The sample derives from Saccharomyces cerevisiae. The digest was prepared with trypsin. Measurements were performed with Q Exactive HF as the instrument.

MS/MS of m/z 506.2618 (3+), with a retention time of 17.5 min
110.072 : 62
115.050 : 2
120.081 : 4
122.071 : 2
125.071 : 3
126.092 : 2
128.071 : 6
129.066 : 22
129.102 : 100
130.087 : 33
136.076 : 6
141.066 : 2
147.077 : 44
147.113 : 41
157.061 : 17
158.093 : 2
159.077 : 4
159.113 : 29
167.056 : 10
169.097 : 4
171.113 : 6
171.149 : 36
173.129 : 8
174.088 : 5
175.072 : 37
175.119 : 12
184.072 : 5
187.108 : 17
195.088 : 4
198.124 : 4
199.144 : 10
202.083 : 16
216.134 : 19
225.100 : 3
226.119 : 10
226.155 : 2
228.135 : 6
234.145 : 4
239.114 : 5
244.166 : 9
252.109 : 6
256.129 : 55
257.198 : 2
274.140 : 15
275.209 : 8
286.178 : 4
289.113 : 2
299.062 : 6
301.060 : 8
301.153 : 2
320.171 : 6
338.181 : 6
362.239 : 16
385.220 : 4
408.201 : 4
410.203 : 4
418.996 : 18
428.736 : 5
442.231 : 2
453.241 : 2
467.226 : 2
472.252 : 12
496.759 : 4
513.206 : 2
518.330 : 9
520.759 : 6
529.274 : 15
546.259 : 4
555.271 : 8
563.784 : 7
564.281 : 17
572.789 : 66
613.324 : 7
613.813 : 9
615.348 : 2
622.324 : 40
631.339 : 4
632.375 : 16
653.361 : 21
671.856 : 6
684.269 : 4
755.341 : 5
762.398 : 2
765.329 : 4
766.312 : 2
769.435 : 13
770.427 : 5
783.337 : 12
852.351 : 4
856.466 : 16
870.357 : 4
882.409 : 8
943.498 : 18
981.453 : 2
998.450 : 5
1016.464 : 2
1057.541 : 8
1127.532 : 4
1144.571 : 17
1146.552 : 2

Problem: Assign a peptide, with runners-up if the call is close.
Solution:
* SSVVSNSSHNGVSKK [99%]

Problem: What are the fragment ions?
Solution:
110.07 → H immonium
129.10 → y1-H2O
130.09 → y1-NH3
147.08 → a2
147.11 → y1
157.06 → b2-H2O
159.11 → int. SV-CO
169.10 → int. SV-H2O
171.15 → int. VV-CO
174.09 → int. SN-CO
175.07 → b2
184.07 → int. SN-H2O
187.11 → int. SV
198.12 → int. SK-H2O
199.14 → int. VV
202.08 → int. SN
216.13 → int. SK
225.10 → int. SH
252.11 → int. HN
256.13 → b3-H2O
257.20 → y2-H2O
274.14 → b3
275.21 → y2
286.18 → int. SVV
289.11 → int. SNS
301.15 → int. VSN
362.24 → y3
385.22 → y7(2+)
408.20 → int. HNGV
428.74 → y8(2+)
442.23 → b5-H2O
472.25 → y9(2+)
518.33 → y5
520.76 → y10-NH3(2+)
529.27 → y10(2+)
563.78 → y11-H2O(2+)
564.28 → y11-NH3(2+)
572.79 → y11(2+)
613.32 → y12-H2O(2+)
613.81 → y12-NH3(2+)
615.35 → y6-NH3
622.32 → y12(2+)
632.38 → y6
671.86 → y13(2+)
769.44 → y7
856.47 → y8
943.50 → y9
1057.54 → y10
1144.57 → y11

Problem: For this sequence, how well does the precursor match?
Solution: By calculation the m/z is 506.2620, which means an error of -0.4 ppm.

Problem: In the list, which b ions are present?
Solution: b2 and b3.

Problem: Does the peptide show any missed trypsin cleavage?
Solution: After K14; 1 in total.